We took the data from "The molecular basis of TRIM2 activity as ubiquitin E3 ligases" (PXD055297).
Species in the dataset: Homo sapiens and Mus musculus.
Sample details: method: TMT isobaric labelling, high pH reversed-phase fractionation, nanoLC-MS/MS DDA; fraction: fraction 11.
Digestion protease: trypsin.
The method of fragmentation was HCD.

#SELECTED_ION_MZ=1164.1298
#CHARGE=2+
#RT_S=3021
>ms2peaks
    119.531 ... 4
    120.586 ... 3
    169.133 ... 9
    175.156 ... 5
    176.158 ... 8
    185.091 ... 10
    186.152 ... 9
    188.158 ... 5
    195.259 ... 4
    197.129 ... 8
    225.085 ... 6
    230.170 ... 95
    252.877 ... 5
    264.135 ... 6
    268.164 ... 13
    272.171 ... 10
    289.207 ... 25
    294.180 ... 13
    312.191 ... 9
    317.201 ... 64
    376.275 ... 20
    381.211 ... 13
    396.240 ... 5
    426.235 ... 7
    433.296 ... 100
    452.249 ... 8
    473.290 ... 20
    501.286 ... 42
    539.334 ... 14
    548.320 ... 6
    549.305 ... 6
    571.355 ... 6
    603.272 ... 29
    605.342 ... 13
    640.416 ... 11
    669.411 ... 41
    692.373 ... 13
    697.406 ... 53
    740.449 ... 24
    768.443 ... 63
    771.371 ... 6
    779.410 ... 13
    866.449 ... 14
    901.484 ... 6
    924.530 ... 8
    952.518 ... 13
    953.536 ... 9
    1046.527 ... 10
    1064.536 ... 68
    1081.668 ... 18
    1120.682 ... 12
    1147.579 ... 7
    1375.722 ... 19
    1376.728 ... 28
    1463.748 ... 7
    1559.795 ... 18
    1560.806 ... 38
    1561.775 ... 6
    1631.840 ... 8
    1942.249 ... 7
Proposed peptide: [TMT6plex]-SPSPVAPSPLTPTSSSGDGK[TMT6plex]
Assignment confidence: 99%
Mods: a TMT 6/10/11-plex tag on the N-terminus and a TMT 6/10/11-plex tag on K20
Molecular formula: C95[13C]8H169N23[15N]2O35
Share of listed intensity explained: 78%
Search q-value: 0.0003
From protein: RAB6-interacting golgin (Gorab, Q8BRM2)
Residues: 80-99
Protein's organism: Mus musculus
Residues the ladder does not order: P2-S3, P4-V5, P7-S8, P9-T11, P12-T13
Interpreted peaks:
mz,ion
169.13,PV-CO internal
185.09,PS internal
197.13,PV internal
230.17,cleaved tag
268.16,PVA internal
289.21,a1
294.18,PLT-H2O internal
312.19,PLT internal
317.20,b1
376.28,y1
381.21,PSPV internal
396.24,b2-H2O
433.30,y2
452.25,PSPVA internal
473.29,a3
501.29,b3
548.32,y3
549.31,PSPVAP internal
605.34,y4
669.41,a5
692.37,y5
697.41,b5
740.45,a6
768.44,b6
779.41,y6
866.45,y7
924.53,a8
952.52,b8
1046.53,y9-H2O
1064.54,y9
1147.58,y10-H2O
1375.72,y12
1376.73,y12+i
1559.80,y14